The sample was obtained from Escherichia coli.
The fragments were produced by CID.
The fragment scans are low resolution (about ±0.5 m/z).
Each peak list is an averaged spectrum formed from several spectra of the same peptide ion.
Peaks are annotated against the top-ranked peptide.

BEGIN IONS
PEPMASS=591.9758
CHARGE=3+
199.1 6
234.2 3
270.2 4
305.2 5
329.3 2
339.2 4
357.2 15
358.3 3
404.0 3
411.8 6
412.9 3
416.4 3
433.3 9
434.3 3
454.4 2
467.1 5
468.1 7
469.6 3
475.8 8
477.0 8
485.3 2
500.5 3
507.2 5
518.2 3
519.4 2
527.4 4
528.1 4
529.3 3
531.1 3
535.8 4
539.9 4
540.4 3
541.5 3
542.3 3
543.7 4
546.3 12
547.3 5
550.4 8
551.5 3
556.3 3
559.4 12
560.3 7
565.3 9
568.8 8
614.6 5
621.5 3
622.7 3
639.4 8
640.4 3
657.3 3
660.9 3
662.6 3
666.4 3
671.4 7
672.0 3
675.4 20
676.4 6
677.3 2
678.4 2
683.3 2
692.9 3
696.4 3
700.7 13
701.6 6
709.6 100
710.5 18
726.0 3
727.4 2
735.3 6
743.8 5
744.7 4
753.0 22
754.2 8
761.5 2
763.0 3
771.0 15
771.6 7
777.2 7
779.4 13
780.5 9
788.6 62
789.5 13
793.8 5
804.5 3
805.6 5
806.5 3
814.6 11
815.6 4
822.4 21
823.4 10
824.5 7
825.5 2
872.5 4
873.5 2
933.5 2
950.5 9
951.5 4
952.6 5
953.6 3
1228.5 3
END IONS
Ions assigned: 709.6 (y13(2+)) | 788.6 (y15(2+)) | 753.0 (y14(2+)) | 822.4 (y7) | 675.4 (y6) | 771.0 (b15(2+)) | 357.2 (b4) | 779.4 (y15-H2O(2+)) | 546.3 (y5) | 559.4 (y10-H2O(2+)) | 814.6 (b16(2+)) | 823.4 (y7 iso1) | 950.5 (y8) | 433.3 (y4) | 550.4 (b11(2+)) | 639.4 (b7) | 475.8 (y8(2+)) | 199.1 (b2) | 676.4 (y6 iso1) | 305.2 (y3) | 547.3 (y5 iso1) | 270.2 (b3) | 539.9 (y9(2+)) | 339.2 (b4-H2O) | 951.5 (y8 iso1) | 234.2 (y2) | 696.4 (b8) | 640.4 (b7 iso1) | 358.3 (b4 iso1) | 660.9 (y12(2+)) | 434.3 (y4 iso1) | 678.4 (b8-H2O)
Candidate peptides:
1. VVASPGQGQQFEIQASK [99%]
PTMs: none; Formula: C77H124N22O26; Calculated mass: 1772.9057 Da; Cleavages seen: 14 of 16; From protein: Asparagine--tRNA ligase (asnS, P0A8M0)